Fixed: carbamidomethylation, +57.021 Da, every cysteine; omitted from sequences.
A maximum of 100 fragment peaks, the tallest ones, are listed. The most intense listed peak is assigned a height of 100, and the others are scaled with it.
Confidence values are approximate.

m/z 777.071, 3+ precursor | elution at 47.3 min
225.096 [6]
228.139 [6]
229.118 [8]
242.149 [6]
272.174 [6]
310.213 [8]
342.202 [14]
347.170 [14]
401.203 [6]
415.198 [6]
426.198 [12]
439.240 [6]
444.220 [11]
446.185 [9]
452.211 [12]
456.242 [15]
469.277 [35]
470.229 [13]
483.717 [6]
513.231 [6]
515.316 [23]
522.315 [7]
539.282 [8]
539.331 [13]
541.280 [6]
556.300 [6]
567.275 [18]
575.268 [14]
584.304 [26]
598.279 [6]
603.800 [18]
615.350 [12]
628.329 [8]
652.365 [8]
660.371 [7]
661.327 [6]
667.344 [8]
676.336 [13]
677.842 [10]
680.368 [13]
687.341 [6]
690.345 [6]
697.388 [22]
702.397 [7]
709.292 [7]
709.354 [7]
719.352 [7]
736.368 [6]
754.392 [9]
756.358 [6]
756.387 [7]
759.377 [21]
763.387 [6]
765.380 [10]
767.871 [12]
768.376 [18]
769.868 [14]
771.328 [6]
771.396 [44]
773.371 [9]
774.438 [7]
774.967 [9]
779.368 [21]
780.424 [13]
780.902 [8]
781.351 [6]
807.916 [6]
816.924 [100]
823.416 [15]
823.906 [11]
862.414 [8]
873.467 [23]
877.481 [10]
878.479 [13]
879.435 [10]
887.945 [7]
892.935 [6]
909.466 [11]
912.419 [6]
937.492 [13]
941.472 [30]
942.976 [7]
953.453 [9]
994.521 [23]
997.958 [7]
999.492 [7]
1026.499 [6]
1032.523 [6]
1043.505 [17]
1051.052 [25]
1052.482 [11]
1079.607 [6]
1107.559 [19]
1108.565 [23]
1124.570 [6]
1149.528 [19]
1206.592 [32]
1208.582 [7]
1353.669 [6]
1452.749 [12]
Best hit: IDLNQIPRPGSSSSPIVYETR
Posterior probability: 0.90
Alternatives: -
Theoretical neutral mass: 2328.2074 Da; Intensity explained: 42%; Bonds covered: 10 of 20; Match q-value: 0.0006
Peak identities: b2 229.118; PIV internal 310.213; b3 342.202; y7 2+ 439.240; b4 456.242; LNQI internal 469.277; b5-NH3 567.275; b5 584.304; y5 667.344; b6-NH3 680.368; y13 2+ 690.345; b6 697.388; y14-H2O 2+ 759.377; y6-NH3 763.387; p-NH3 3+ 771.396; y6 780.424; y15-H2O 2+ 807.916; y15 2+ 816.924; b16-NH3 2+ 823.416; y16 2+ 873.467; y7 877.481; y17 2+ 937.492; y18 2+ 994.521; y19 2+ 1051.052; y20 2+ 1108.565; y11-NH3 1208.582; b14 1452.749

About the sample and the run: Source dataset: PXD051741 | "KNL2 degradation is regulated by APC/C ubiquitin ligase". The sample analysed here came from Arabidopsis thaliana. Conditions of this sample: extract: IgG bead affinity purification, in-gel tryptic digest. The sample was digested using trypsin. What were the spectra measured on? maXis.